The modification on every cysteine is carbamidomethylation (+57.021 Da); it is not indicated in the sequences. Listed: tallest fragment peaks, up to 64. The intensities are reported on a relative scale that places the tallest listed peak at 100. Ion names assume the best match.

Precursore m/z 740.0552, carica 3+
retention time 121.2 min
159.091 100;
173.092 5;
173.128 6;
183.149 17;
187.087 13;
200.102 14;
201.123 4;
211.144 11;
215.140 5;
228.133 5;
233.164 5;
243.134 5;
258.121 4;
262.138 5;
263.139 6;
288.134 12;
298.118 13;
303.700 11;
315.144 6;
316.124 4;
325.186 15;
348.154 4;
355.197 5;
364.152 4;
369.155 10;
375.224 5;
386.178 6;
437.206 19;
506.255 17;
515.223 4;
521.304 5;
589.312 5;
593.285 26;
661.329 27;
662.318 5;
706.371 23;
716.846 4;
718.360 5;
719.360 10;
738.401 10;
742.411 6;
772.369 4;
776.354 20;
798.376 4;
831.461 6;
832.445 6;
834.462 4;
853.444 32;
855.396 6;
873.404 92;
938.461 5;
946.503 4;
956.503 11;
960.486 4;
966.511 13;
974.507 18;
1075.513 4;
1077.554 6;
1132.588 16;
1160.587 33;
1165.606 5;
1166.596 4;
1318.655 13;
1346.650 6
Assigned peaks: 506.255: y5, 593.285: y6 +S, 706.371: y7 +L, 853.444: y8 +F, 966.511: y9 +L, 1165.606: y11 +AQ, 316.124: b2 +EW, 515.223: b4 +AQ, 173.092: y3-NH3++, 1077.554: y10-NH3, 738.401: y14-H2O++, 298.118: b2-H2O, 369.155: b3-H2O, 288.134: a2, 325.186: internal-PLN, 386.178: internal-WAQ, 159.091: immonium W
Possible identities:
1. EWAQPLNLTAQLFLSGSSQK [probable]
Calculated monoisotopic mass: 2217.1430 Da
Precursor mass error: +0.4 ppm
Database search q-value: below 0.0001
Protein match: DEAD/DEAH box helicase (IGS65_001650, A0AAX1K342)
Position in protein: 87-106
Observed mass: 2217.144 Da
Order not shown by the fragments: E1-W2, A3-Q4, P5-T9, A10-Q11, G16-K20

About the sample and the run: Taxonomy: Streptococcus mutans serotype C. Experimental condition: material: cytoplasmic membrane; medium: Terleckyj defined medium; genotype: srtA deletion. Digestion: trypsin. The measurements were made on Q Exactive HF.